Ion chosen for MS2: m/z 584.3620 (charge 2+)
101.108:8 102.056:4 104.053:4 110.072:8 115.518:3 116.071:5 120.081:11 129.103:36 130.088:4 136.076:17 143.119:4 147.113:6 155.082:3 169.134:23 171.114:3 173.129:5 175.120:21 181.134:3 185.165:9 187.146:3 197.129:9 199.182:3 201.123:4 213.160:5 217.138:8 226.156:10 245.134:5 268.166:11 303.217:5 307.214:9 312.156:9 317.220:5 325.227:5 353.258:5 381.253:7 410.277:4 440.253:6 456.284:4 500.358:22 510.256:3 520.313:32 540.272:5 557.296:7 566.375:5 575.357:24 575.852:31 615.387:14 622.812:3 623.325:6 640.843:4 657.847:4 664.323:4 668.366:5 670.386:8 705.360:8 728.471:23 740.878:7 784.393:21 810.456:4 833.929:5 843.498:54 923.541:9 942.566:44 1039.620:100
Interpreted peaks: 175.120 = y1; 500.358 = y4; 615.387 = y5; 728.471 = y6; 843.498 = y7; 942.566 = y8; 1039.620 = y9; 520.313 = y9++; 226.156 = b2; 325.227 = b3; 440.253 = b4; 668.366 = b6; 307.214 = b3-H2O; 268.166 = b5-H2O++; 101.108 = a1; 575.357 = p-H2O++; 575.852 = p-NH3++; 169.134 = internal PV-CO; 185.165 = internal LV-CO; 197.129 = internal PV; 213.160 = internal LV; 312.156 = internal PVD; 540.272 = internal PVDID
Top hit: KPVDIDILVR
Match probability: 99%
Calculated mass: 1166.7023 Da
Precursor mass error: +6.1 ppm
Backbone bonds with an ion: 7 of 9
From protein: Response regulator (DVU_2966, Q726Z0)
Location: 105-114
Species: Nitratidesulfovibrio vulgaris
Neutral mass: 1166.709 Da
Residues the ladder does not order: I7-V9

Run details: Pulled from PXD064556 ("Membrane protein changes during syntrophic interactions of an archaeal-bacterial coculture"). The study's record names Nitratidesulfovibrio vulgaris str. Hildenborough and Methanococcus maripaludis S2. Sample details: material: whole cells; medium: CCMA medium, anaerobic, 37 °C; time: stationary phase. The digest was prepared with trypsin. Peptides were fragmented with HCD and the spectra were recorded on Orbitrap Exploris 480.